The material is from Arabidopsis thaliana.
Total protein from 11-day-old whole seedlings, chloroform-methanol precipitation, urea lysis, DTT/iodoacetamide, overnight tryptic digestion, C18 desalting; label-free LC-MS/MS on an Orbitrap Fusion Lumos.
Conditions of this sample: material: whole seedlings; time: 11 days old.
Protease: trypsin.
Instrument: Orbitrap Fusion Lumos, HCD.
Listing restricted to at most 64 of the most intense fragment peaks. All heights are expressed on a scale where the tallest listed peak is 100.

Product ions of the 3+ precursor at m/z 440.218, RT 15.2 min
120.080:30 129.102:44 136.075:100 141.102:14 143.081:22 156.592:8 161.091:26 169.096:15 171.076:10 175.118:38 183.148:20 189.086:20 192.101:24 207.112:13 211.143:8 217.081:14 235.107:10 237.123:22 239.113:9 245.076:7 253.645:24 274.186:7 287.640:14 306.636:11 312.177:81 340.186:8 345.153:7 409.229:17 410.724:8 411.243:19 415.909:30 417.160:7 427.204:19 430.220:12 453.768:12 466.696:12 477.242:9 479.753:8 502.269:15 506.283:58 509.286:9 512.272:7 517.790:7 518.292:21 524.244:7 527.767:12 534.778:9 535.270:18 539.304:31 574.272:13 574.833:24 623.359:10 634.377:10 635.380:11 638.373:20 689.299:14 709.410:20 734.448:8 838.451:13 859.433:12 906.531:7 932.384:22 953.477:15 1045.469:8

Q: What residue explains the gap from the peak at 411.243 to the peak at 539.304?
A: The gap comes to 128.061. The residue that fits is glutamine (Q), residue mass 128.059.

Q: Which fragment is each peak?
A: [(136.08, "Imm-Y"), (175.12, "y1"), (237.12, "a2"), (274.19, "y2"), (410.72, "y7-H2O++"), (411.24, "y3"), (417.16, "int. TDEA"), (477.24, "y8++"), (527.77, "y9++"), (539.30, "y4"), (638.37, "y5"), (709.41, "y6"), (838.45, "y7"), (953.48, "y8")]

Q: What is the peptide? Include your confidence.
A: YTTDEAVQHVR
Posterior probability: 0.99
Another precursor seems to contribute: APIETAVKPPHR/3 at m/z 439.25, with b2 169.10, y2 312.18, y3 409.23, y4 506.28, b5 512.27, y5 634.38